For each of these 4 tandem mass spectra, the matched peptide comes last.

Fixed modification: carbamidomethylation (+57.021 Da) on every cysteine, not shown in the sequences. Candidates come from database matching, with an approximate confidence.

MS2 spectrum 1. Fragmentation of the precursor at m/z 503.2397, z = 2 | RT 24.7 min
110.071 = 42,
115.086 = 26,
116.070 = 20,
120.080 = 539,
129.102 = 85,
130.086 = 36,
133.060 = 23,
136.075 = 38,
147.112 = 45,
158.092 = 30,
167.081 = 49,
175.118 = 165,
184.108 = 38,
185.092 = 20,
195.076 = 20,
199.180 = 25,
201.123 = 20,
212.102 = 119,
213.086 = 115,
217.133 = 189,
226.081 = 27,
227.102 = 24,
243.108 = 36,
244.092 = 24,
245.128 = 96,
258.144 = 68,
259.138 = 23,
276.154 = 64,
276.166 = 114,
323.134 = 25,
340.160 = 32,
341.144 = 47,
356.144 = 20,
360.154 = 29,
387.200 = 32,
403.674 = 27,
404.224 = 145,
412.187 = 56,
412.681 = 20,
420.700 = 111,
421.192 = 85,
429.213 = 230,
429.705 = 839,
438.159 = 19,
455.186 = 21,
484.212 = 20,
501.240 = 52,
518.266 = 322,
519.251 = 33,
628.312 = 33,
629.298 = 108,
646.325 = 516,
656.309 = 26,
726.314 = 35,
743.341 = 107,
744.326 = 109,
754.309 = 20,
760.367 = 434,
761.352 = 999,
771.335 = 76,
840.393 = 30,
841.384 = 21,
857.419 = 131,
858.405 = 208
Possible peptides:
#1 FPN[+0.9840]QNQTR, 99%
PTMs: deamidation on N3; Intensity explained: 72%; Source protein: Cytochrome c oxidase subunit 6B1 (COX6B1, P14854); Protein positions: 21-28
Ion assignments:
110.071 = 42 "n/a",
115.086 = 26 "n/a",
116.070 = 20 "n/a",
120.080 = 539 "immonium F",
129.102 = 85 "n/a",
130.086 = 36 "n/a",
133.060 = 23 "n/a",
136.075 = 38 "n/a",
147.112 = 45 "n/a",
158.092 = 30 "y1-NH3",
167.081 = 49 "n/a",
175.118 = 165 "y1",
184.108 = 38 "n/a",
185.092 = 20 "int. PN[+0.9840]-CO",
195.076 = 20 "n/a",
199.180 = 25 "n/a",
201.123 = 20 "n/a",
212.102 = 119 "n/a",
213.086 = 115 "int. PN[+0.9840]",
217.133 = 189 "a2",
226.081 = 27 "n/a",
227.102 = 24 "n/a",
243.108 = 36 "int. QN",
244.092 = 24 "int. N[+0.9840]Q",
245.128 = 96 "b2",
258.144 = 68 "n/a",
259.138 = 23 "y2-NH3",
276.154 = 64 "n/a",
276.166 = 114 "y2",
323.134 = 25 "n/a",
340.160 = 32 "n/a",
341.144 = 47 "int. PN[+0.9840]Q",
356.144 = 20 "n/a",
360.154 = 29 "b3",
387.200 = 32 "y3-NH3",
403.674 = 27 "n/a",
404.224 = 145 "y3",
412.187 = 56 "n/a",
412.681 = 20 "n/a",
420.700 = 111 "y7-H2O²⁺",
421.192 = 85 "y7-NH3²⁺",
429.213 = 230 "n/a",
429.705 = 839 "y7²⁺",
438.159 = 19 "n/a",
455.186 = 21 "int. PN[+0.9840]QN",
484.212 = 20 "n/a",
501.240 = 52 "y4-NH3",
518.266 = 322 "y4",
519.251 = 33 "n/a",
628.312 = 33 "y5-H2O",
629.298 = 108 "y5-NH3",
646.325 = 516 "y5",
656.309 = 26 "n/a",
726.314 = 35 "n/a",
743.341 = 107 "y6-H2O",
744.326 = 109 "y6-NH3",
754.309 = 20 "n/a",
760.367 = 434 "n/a",
761.352 = 999 "y6",
771.335 = 76 "n/a",
840.393 = 30 "y7-H2O",
841.384 = 21 "y7-NH3",
857.419 = 131 "n/a",
858.405 = 208 "y7"

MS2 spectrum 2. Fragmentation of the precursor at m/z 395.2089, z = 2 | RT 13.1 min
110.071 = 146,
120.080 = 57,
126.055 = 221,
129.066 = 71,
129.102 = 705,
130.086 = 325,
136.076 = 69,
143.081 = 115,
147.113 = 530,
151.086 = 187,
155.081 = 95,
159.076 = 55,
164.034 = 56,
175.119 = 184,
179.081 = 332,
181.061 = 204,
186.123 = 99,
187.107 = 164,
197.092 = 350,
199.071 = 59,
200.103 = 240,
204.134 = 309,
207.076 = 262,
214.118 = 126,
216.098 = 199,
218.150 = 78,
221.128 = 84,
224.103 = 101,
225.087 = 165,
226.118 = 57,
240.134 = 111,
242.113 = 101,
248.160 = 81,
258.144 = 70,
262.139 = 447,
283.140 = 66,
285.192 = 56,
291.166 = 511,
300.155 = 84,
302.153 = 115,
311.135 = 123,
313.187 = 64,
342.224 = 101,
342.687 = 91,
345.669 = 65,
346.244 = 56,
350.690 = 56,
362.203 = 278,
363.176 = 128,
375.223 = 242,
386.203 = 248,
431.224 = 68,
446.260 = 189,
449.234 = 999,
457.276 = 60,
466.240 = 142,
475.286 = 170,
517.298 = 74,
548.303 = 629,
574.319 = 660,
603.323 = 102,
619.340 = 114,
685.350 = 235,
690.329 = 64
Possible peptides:
#1 [+42.0106]-QAVSASGK, 99%
PTMs: acetylation on the N-terminus; Intensity explained: 49%; Source protein: Cytochrome b-c1 complex subunit 7 (UQCRB, P14927); Protein positions: 5-12
Ion assignments:
110.071 = 146 "n/a",
120.080 = 57 "n/a",
126.055 = 221 "n/a",
129.066 = 71 "n/a",
129.102 = 705 "y1-H2O",
130.086 = 325 "y1-NH3",
136.076 = 69 "n/a",
143.081 = 115 "a1",
147.113 = 530 "y1",
151.086 = 187 "n/a",
155.081 = 95 "n/a",
159.076 = 55 "n/a",
164.034 = 56 "n/a",
175.119 = 184 "n/a",
179.081 = 332 "n/a",
181.061 = 204 "n/a",
186.123 = 99 "y2-H2O",
187.107 = 164 "y2-NH3",
197.092 = 350 "n/a",
199.071 = 59 "n/a",
200.103 = 240 "n/a",
204.134 = 309 "y2",
207.076 = 262 "n/a",
214.118 = 126 "a2",
216.098 = 199 "int. ASG",
218.150 = 78 "n/a",
221.128 = 84 "n/a",
224.103 = 101 "b2-H2O",
225.087 = 165 "b2-NH3",
226.118 = 57 "n/a",
240.134 = 111 "int. AVS-H2O",
242.113 = 101 "b2",
248.160 = 81 "n/a",
258.144 = 70 "int. AVS",
262.139 = 447 "n/a",
283.140 = 66 "n/a",
285.192 = 56 "n/a",
291.166 = 511 "y3",
300.155 = 84 "n/a",
302.153 = 115 "n/a",
311.135 = 123 "n/a",
313.187 = 64 "a3",
342.224 = 101 "n/a",
342.687 = 91 "n/a",
345.669 = 65 "n/a",
346.244 = 56 "n/a",
350.690 = 56 "n/a",
362.203 = 278 "y4",
363.176 = 128 "n/a",
375.223 = 242 "n/a",
386.203 = 248 "precursor-H2O²⁺",
431.224 = 68 "y5-H2O",
446.260 = 189 "n/a",
449.234 = 999 "y5",
457.276 = 60 "n/a",
466.240 = 142 "n/a",
475.286 = 170 "n/a",
517.298 = 74 "n/a",
548.303 = 629 "y6",
574.319 = 660 "n/a",
603.323 = 102 "n/a",
619.340 = 114 "y7",
685.350 = 235 "n/a",
690.329 = 64 "n/a"

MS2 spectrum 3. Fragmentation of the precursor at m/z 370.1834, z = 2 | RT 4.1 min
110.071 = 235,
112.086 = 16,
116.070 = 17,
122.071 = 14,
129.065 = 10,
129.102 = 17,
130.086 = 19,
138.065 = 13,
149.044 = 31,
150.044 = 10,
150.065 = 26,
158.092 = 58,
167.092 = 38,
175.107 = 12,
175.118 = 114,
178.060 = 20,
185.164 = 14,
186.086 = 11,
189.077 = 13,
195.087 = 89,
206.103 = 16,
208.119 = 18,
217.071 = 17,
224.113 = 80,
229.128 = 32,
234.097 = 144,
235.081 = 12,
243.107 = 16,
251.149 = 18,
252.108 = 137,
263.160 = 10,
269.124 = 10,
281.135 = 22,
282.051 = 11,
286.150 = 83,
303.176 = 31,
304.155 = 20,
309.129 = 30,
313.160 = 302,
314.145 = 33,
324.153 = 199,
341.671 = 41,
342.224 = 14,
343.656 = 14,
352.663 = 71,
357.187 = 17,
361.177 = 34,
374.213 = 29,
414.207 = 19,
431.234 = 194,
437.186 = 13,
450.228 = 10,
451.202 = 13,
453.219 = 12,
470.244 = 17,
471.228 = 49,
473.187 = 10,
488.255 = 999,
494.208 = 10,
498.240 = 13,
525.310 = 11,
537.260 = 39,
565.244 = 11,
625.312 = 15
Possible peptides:
#1 GGHGGAGAR, 99%
PTMs: none; Intensity explained: 78%; Source protein: Cytochrome c oxidase subunit 6A2, mitochondrial (COX6A2, Q02221); Protein positions: 18-26
Ion assignments:
110.071 = 235 "immonium H",
112.086 = 16 "immonium R-NH3",
116.070 = 17 "n/a",
122.071 = 14 "n/a",
129.065 = 10 "int. GA",
129.102 = 17 "n/a",
130.086 = 19 "n/a",
138.065 = 13 "n/a",
149.044 = 31 "n/a",
150.044 = 10 "n/a",
150.065 = 26 "n/a",
158.092 = 58 "y1-NH3",
167.092 = 38 "int. GH-CO",
175.107 = 12 "n/a",
175.118 = 114 "y1",
178.060 = 20 "n/a",
185.164 = 14 "n/a",
186.086 = 11 "int. GGA",
189.077 = 13 "n/a",
195.087 = 89 "int. GH",
206.103 = 16 "n/a",
208.119 = 18 "n/a",
217.071 = 17 "n/a",
224.113 = 80 "a3",
229.128 = 32 "y2-NH3",
234.097 = 144 "b3-H2O",
235.081 = 12 "n/a",
243.107 = 16 "int. GGAG",
251.149 = 18 "n/a",
252.108 = 137 "b3",
263.160 = 10 "n/a",
269.124 = 10 "n/a",
281.135 = 22 "a4",
282.051 = 11 "n/a",
286.150 = 83 "y3-NH3",
303.176 = 31 "y3",
304.155 = 20 "n/a",
309.129 = 30 "b4",
313.160 = 302 "y7²⁺",
314.145 = 33 "n/a",
324.153 = 199 "n/a",
341.671 = 41 "y8²⁺",
342.224 = 14 "n/a",
343.656 = 14 "n/a",
352.663 = 71 "n/a",
357.187 = 17 "y4-NH3",
361.177 = 34 "precursor-H2O²⁺",
374.213 = 29 "y4",
414.207 = 19 "y5-NH3",
431.234 = 194 "y5",
437.186 = 13 "b6",
450.228 = 10 "n/a",
451.202 = 13 "n/a",
453.219 = 12 "n/a",
470.244 = 17 "n/a",
471.228 = 49 "y6-NH3",
473.187 = 10 "n/a",
488.255 = 999 "y6",
494.208 = 10 "b7",
498.240 = 13 "n/a",
525.310 = 11 "n/a",
537.260 = 39 "n/a",
565.244 = 11 "b8",
625.312 = 15 "y7"

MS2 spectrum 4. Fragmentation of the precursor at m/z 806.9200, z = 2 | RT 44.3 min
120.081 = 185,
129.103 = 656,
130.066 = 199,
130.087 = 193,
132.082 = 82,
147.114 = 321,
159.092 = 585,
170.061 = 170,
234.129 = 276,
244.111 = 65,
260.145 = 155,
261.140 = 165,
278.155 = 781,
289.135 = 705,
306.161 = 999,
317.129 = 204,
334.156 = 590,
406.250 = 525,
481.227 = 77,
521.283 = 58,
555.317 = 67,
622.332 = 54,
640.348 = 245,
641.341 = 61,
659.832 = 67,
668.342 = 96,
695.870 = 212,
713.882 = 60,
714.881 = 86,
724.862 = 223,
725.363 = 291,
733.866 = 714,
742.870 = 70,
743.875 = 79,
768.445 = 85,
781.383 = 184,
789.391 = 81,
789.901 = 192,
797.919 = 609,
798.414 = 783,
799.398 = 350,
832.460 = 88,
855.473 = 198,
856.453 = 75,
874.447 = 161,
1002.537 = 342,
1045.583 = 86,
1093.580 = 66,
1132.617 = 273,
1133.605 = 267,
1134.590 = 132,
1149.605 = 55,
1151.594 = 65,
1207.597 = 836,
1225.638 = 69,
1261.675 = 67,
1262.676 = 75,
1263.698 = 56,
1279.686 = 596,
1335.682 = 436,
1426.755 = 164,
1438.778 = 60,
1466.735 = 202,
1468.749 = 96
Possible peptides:
#1 WFFSGRPLTDKMK, 90%
PTMs: none; Intensity explained: 71%; Source protein: Ubiquitin domain-containing protein 2 (UBTD2, Q8WUN7); Protein positions: 194-206
Ion assignments:
120.081 = 185 "immonium F",
129.103 = 656 "y1-H2O",
130.066 = 199 "n/a",
130.087 = 193 "y1-NH3",
132.082 = 82 "n/a",
147.114 = 321 "y1",
159.092 = 585 "immonium W",
170.061 = 170 "n/a",
234.129 = 276 "n/a",
244.111 = 65 "n/a",
260.145 = 155 "y2-H2O",
261.140 = 165 "n/a",
278.155 = 781 "y2",
289.135 = 705 "n/a",
306.161 = 999 "a2",
317.129 = 204 "n/a",
334.156 = 590 "b2",
406.250 = 525 "y3",
481.227 = 77 "b3",
521.283 = 58 "y4",
555.317 = 67 "int. PLTDK",
622.332 = 54 "y5",
640.348 = 245 "y11²⁺",
641.341 = 61 "n/a",
659.832 = 67 "b11-NH3²⁺",
668.342 = 96 "b11²⁺",
695.870 = 212 "n/a",
713.882 = 60 "y12²⁺",
714.881 = 86 "n/a",
724.862 = 223 "b12-H2O²⁺",
725.363 = 291 "b12-NH3²⁺",
733.866 = 714 "b12²⁺",
742.870 = 70 "n/a",
743.875 = 79 "n/a",
768.445 = 85 "n/a",
781.383 = 184 "b6",
789.391 = 81 "n/a",
789.901 = 192 "n/a",
797.919 = 609 "precursor-H2O²⁺",
798.414 = 783 "precursor-NH3²⁺",
799.398 = 350 "n/a",
832.460 = 88 "y7",
855.473 = 198 "n/a",
856.453 = 75 "n/a",
874.447 = 161 "n/a",
1002.537 = 342 "n/a",
1045.583 = 86 "y9",
1093.580 = 66 "n/a",
1132.617 = 273 "y10",
1133.605 = 267 "n/a",
1134.590 = 132 "n/a",
1149.605 = 55 "n/a",
1151.594 = 65 "n/a",
1207.597 = 836 "b10",
1225.638 = 69 "n/a",
1261.675 = 67 "y11-H2O",
1262.676 = 75 "y11-NH3",
1263.698 = 56 "n/a",
1279.686 = 596 "y11",
1335.682 = 436 "b11",
1426.755 = 164 "y12",
1438.778 = 60 "n/a",
1466.735 = 202 "b12",
1468.749 = 96 "n/a"

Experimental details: Species of origin: Homo sapiens. The proteins underwent trypsin digestion. Precursors were fragmented using HCD.